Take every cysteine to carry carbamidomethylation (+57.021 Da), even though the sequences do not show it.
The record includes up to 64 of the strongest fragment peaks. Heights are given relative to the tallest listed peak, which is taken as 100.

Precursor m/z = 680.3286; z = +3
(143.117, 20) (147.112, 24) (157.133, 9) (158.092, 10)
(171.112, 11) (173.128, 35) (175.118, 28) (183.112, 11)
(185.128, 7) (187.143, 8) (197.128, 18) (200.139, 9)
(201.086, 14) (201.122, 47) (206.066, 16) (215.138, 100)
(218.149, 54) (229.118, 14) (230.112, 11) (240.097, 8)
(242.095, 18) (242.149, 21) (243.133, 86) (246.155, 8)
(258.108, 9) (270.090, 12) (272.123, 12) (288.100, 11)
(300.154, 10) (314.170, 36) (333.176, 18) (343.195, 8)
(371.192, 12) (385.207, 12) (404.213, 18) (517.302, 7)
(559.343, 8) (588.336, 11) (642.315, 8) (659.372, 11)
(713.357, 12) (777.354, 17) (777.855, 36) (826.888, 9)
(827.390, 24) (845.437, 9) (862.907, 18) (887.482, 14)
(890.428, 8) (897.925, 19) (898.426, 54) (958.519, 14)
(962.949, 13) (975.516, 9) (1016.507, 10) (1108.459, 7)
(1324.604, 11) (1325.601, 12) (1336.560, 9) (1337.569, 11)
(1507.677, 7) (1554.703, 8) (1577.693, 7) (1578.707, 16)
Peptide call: LEAAVAEAEQQGEAALN[-17.0265]DAR (prob. 35%)
Observed mass: 2037.964 Da
Marked peaks:
(143.117, 20)[?] (147.112, 24)[?] (157.133, 9)[?] (158.092, 10)[y1-NH3]
(171.112, 11)[?] (173.128, 35)[?] (175.118, 28)[y1] (183.112, 11)[?]
(185.128, 7)[?] (187.143, 8)[?] (197.128, 18)[?] (200.139, 9)[?]
(201.086, 14)[?] (201.122, 47)[?] (206.066, 16)[?] (215.138, 100)[a2]
(218.149, 54)[?] (229.118, 14)[?] (230.112, 11)[?] (240.097, 8)[internal GEA-H2O]
(242.095, 18)[?] (242.149, 21)[internal AAV] (243.133, 86)[b2] (246.155, 8)[y2]
(258.108, 9)[internal GEA] (270.090, 12)[?] (272.123, 12)[internal EAA] (288.100, 11)[?]
(300.154, 10)[internal VAE] (314.170, 36)[b3] (333.176, 18)[?] (343.195, 8)[?]
(371.192, 12)[internal EAAV] (385.207, 12)[b4] (404.213, 18)[?] (517.302, 7)[?]
(559.343, 8)[?] (588.336, 11)[?] (642.315, 8)[y6] (659.372, 11)[?]
(713.357, 12)[y7] (777.354, 17)[?] (777.855, 36)[?] (826.888, 9)[?]
(827.390, 24)[?] (845.437, 9)[?] (862.907, 18)[?] (887.482, 14)[?]
(890.428, 8)[?] (897.925, 19)[?] (898.426, 54)[?] (958.519, 14)[?]
(962.949, 13)[?] (975.516, 9)[?] (1016.507, 10)[?] (1108.459, 7)[?]
(1324.604, 11)[?] (1325.601, 12)[?] (1336.560, 9)[?] (1337.569, 11)[?]
(1507.677, 7)[?] (1554.703, 8)[?] (1577.693, 7)[?] (1578.707, 16)[?]

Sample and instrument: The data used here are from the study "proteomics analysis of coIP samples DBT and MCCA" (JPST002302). Organism(s): Mus musculus. Sample details: genotype: wild type; treatment: anti-MCCA antibody pull-down. Protease: trypsin. For these measurements the instrument was Q Exactive and fragmentation was done by HCD.